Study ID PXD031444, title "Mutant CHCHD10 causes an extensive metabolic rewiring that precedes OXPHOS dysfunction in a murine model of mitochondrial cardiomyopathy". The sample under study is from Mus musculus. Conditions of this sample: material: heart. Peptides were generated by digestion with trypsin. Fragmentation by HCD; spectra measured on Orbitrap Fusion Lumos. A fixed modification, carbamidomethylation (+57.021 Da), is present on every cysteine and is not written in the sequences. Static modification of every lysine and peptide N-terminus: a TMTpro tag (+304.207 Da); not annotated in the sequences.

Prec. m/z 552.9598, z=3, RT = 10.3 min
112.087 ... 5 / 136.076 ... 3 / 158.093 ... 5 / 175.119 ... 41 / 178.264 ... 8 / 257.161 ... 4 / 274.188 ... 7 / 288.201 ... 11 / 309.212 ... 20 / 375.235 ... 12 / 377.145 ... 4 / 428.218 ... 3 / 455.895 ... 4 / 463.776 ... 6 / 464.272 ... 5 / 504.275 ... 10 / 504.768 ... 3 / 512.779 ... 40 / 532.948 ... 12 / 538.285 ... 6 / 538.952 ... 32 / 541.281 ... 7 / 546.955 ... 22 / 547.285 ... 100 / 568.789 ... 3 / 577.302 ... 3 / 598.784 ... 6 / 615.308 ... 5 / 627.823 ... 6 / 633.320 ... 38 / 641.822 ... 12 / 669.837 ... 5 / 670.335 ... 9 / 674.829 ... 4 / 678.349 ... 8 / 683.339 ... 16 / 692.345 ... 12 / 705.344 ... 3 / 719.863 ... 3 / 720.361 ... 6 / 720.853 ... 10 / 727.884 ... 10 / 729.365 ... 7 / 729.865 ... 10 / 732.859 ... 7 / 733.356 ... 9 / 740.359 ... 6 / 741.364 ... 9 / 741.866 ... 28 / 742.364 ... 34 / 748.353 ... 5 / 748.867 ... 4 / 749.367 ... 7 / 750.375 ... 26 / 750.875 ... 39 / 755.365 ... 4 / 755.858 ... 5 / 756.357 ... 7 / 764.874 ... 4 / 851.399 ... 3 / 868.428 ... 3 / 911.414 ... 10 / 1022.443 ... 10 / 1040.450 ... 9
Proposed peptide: RREYDEETVR (very high)
Modifications: only the fixed ones | Share of listed intensity explained: 51% | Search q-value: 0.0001 | Protein's organism: Mus musculus | Observed mass: 1655.858 Da
Identified fragments: 112.087 (immonium R-NH3) | 136.076 (immonium Y) | 158.093 (y1-NH3) | 175.119 (y1) | 257.161 (y2-NH3) | 274.188 (y2) | 309.212 (b2++) | 375.235 (y3) | 504.275 (y4) | 512.779 (b5++) | 546.955 (precursor-H2O+++) | 547.285 (precursor-NH3+++) | 568.789 (b6-NH3++) | 577.302 (b6++) | 598.784 (y9++) | 615.308 (y5-H2O) | 633.320 (y5) | 641.822 (b7++) | 683.339 (b8-H2O++) | 692.345 (b8++) | 748.353 (y6) | 911.414 (y7) | 1022.443 (y8-H2O) | 1040.450 (y8)